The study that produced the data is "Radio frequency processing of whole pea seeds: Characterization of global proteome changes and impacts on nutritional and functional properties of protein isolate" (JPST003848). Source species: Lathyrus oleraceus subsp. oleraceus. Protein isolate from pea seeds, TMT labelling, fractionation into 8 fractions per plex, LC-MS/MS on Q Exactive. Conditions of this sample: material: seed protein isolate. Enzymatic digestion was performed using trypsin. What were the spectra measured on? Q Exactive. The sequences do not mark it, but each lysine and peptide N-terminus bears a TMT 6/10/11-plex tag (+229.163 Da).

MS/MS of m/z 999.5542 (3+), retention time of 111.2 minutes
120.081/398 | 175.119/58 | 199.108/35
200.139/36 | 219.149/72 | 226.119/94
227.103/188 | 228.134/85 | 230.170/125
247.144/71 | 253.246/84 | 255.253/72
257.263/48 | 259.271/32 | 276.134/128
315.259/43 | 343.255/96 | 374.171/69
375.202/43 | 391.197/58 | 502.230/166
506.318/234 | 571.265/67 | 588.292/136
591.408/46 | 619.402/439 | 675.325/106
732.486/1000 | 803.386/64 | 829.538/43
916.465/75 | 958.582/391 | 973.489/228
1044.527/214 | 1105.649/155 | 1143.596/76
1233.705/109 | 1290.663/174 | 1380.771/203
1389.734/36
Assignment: IYLLPEFQFVQVFVAGIQSPQMGR
Assignment confidence: 0.99
Modified residues: only the fixed ones; Error: +7.0 ppm; Cleavages seen: 19 of 23; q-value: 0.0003; Observed mass: 2995.641 Da; Order not fixed by the main ion series: V10-Q11, P20-G23
Explained peaks: 120.081 immonium F, 175.119 y1, 199.108 PE-CO internal, 200.139 VQ-CO internal, 219.149 FV-CO internal, 226.119 PQ internal, 227.103 PE internal, 228.134 VQ internal, 230.170 intact tag, 247.144 FV internal, 276.134 FQ internal, 315.259 a1, 343.255 b1, 374.171 PEF internal, 375.202 QFV internal, 502.230 PEFQ internal, 506.318 b2, 571.265 y5-NH3, 588.292 y5, 591.408 a3, 619.402 b3, 675.325 y6, 732.486 b4, 803.386 y7, 829.538 b5, 916.465 y8, 958.582 b6, 973.489 y9, 1044.527 y10, 1105.649 b7, 1143.596 y11, 1233.705 b8, 1290.663 y12, 1380.771 b9, 1389.734 y13